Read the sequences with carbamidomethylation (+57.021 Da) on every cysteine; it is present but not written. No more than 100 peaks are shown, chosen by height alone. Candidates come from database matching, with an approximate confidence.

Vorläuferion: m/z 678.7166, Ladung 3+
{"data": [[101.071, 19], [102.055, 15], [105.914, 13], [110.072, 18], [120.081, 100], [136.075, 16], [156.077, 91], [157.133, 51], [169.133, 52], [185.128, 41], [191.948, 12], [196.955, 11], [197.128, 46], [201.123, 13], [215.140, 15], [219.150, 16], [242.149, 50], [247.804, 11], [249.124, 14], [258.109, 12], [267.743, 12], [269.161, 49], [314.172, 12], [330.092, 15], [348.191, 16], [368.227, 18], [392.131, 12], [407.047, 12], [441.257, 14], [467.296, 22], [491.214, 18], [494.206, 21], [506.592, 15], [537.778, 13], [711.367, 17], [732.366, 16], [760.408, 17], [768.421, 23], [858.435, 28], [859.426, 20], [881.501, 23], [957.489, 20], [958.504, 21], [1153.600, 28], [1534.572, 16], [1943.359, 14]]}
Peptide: ALGLGVEQLPVVFEDVVLH
Match confidence: 0.99
Other candidates: none close
Modified residues: none
Elemental formula: C95H152N22O27
Precursor mass error: +4.0 ppm
Bonds covered: 11 of 18
Taxon: Homo sapiens
Residues whose order the peaks leave open: A1-L2, L4-Q8, P10-V11, E14-D15
Ion assignments:
m/z 101.071: imm. Q
m/z 102.055: imm. E
m/z 110.072: imm. H
m/z 120.081: imm. F
m/z 156.077: y1
m/z 157.133: a2
m/z 169.133: int(PV-CO)
m/z 185.128: b2
m/z 197.128: int(PV)
m/z 242.149: b3
m/z 258.109: int(EQ)
m/z 269.161: y2
m/z 314.172: int(DVV)
m/z 368.227: y3
m/z 467.296: y4
m/z 491.214: int(VFED)
m/z 711.367: y6
m/z 768.421: b8
m/z 858.435: y7
m/z 881.501: b9
m/z 957.489: y8

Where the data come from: This sample is of Homo sapiens origin. Conditions of this sample: material: prostate tissue (FFPE radical prostatectomy); extract: whole cell protein extract, SAX fractionated; method: Super-SILAC spike-in reference, Q Exactive. Frag. method: HCD.